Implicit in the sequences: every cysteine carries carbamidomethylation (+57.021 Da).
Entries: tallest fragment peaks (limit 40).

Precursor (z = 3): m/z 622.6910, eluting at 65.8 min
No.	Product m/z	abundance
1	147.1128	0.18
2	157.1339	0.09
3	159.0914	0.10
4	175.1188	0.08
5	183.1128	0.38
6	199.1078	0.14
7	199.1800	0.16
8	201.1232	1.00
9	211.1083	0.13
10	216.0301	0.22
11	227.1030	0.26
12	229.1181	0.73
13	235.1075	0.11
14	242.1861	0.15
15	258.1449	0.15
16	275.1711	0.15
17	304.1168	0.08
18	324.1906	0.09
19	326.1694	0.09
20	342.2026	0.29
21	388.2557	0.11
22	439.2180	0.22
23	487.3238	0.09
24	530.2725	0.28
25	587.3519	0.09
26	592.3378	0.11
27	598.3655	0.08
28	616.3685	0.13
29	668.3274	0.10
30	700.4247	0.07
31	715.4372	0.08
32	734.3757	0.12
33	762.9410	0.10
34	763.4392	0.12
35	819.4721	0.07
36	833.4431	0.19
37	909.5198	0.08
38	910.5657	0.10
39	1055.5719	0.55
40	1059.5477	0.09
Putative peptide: EVIDLIKPDQVEVIQK (99%)
Modifications: none
Share of listed intensity explained: 62%
Ions assigned:
201.1232 → a2
229.1181 → b2
1055.5719 → y9
342.2026 → b3
439.2180 → b4-H2O
147.1128 → y1
275.1711 → y2
258.1449 → y2-NH3
242.1861 → int IK
616.3685 → y5
211.1083 → b2-H2O
763.4392 → y13++ M+1
388.2557 → y3
592.3378 → y10++
762.9410 → y13++
668.3274 → int PDQVEV
487.3238 → y4
324.1906 → b3-H2O
715.4372 → y6
819.4721 → y14++

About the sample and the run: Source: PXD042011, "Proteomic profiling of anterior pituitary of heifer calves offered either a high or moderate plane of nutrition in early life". Biological source: Bos taurus. Sample conditions: material: anterior pituitary; time: 21 weeks of age. The protein sample was treated with trypsin for digestion. The fragmentation method was HCD, and the measurements were made on Q Exactive HF.